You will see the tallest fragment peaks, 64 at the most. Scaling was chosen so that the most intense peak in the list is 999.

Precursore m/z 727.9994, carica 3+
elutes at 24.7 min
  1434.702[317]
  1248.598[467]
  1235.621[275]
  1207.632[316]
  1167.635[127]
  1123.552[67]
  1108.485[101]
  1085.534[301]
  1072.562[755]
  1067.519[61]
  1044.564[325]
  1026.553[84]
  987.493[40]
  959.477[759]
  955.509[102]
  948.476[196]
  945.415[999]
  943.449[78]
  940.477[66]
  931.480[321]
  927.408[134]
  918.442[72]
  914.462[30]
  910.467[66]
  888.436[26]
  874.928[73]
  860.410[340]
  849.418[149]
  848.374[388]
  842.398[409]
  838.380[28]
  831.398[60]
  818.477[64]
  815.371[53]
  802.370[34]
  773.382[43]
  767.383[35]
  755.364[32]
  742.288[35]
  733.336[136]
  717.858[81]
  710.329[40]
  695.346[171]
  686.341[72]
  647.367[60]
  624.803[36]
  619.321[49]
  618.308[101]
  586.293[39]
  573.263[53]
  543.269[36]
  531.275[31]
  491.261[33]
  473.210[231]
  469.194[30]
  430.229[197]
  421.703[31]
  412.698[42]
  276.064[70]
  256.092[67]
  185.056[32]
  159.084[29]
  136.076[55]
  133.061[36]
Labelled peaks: 136.076: immonium Y, 276.064: b2, 473.210: int. QGWT, 491.261: y4, 543.269: y9++, 619.321: y5, 624.803: y10++, 717.858: y12++, 767.383: y13++, 831.398: y7-H2O, 849.418: y7, 874.928: y16++, 918.442: y17++, 948.476: y8, 1067.519: y9-H2O, 1085.534: y9, 1248.598: y10, 1434.702: y12
Peptide matches:
1. DC(cam)ASGGTVSVYHVTEQGWTK: 99%
Mods: carbamidomethylation on C2 | Formula: C93H140N26O33S | Monoisotopic mass: 2180.9797 Da | Protein match: Proteasome subunit beta (PPAR00522_LOCUS21067, A0A7S0YSK3) | Protein positions: 226-245 | Order taken from the database: D1-C2, G5-T7, S9-V10, T14-E15, G17-K20

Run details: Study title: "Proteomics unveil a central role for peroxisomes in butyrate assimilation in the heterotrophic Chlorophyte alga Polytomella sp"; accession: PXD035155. Organism(s): Polytomella sp. SAG 198.80. The study asks which metabolic pathways let the non-photosynthetic green alga Polytomella sp. assimilate butyrate, a volatile fatty acid found in dark fermentation effluents. Cells were grown on acetate or butyrate at 1 gC/L, sampled in exponential phase and compared by label-free quantitative proteomics, with three biological replicates per carbon source. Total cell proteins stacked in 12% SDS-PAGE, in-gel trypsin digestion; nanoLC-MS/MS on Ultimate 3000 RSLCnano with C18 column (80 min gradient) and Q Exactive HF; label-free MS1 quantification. The sample: strain: SAG 198.80; material: cells; medium: HAP medium with acetate (1 gC/L); time: exponential growth phase. The proteins underwent trypsin digestion. MS/MS acquired on Q Exactive HF.